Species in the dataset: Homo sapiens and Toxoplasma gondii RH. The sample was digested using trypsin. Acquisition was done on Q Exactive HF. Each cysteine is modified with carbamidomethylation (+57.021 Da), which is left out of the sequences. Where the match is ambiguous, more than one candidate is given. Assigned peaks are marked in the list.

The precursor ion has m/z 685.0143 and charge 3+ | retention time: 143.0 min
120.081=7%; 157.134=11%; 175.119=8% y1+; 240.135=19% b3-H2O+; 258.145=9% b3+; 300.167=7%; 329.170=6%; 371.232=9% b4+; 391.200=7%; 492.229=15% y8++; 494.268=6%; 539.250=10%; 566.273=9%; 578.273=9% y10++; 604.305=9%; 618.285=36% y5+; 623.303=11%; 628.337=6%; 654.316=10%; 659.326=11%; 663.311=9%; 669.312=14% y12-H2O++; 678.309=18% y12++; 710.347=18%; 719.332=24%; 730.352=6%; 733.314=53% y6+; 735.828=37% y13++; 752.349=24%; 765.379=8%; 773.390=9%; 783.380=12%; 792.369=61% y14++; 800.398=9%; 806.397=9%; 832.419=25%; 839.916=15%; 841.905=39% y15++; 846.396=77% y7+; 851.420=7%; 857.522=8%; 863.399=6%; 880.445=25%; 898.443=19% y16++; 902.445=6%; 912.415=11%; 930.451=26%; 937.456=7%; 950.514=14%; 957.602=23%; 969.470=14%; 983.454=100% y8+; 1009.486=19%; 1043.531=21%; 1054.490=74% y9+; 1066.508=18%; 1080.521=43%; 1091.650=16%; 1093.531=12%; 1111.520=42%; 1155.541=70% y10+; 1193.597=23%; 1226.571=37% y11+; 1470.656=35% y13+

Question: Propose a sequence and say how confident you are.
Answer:
#1 ASVLVLDEATAHLDAENER, probability 99%

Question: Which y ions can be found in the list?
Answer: y1, y5, y6, y7, y8, y9, y10, y11, y12, y13, y14, y15 and y16.